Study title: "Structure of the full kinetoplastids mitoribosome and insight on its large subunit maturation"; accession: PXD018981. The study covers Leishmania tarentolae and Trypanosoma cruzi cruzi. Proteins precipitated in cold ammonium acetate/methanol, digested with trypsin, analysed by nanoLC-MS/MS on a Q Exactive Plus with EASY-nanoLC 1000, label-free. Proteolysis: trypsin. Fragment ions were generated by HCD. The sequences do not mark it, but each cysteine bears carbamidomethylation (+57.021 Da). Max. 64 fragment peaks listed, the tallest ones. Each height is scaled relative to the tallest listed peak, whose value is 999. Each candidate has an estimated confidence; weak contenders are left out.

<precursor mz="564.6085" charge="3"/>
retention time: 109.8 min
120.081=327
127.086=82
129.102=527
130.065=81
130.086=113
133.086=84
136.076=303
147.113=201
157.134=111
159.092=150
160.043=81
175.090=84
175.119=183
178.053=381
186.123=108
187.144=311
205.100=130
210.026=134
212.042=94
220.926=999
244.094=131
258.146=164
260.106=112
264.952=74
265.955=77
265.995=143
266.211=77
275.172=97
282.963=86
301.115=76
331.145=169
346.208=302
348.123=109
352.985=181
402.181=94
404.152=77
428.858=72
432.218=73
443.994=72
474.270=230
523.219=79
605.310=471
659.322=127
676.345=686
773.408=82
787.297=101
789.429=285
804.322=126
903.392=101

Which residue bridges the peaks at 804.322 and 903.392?
The residue matching the gap of 99.070 is valine (V), residue mass 99.068.

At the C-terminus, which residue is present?
Lysine (K).

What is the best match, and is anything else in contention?
GGENVTMDVLAMQAQK
Estimated confidence: very strong, 99%

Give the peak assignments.
y1-H2O at 129.102, y1-NH3 at 130.086, y1 at 147.113, b3 at 244.094, y2-NH3 at 258.146, y2 at 275.172, internal-GEN at 301.115, internal-AMQ at 331.145, y3 at 346.208, internal-TMD at 348.123, internal-AMQA at 402.181, y4 at 474.270, y5 at 605.310, y6-NH3 at 659.322, y6 at 676.345, b8-NH3 at 787.297, y7 at 789.429, b8 at 804.322, b9 at 903.392

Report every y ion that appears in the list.
y1, y2, y3, y4, y5, y6 and y7.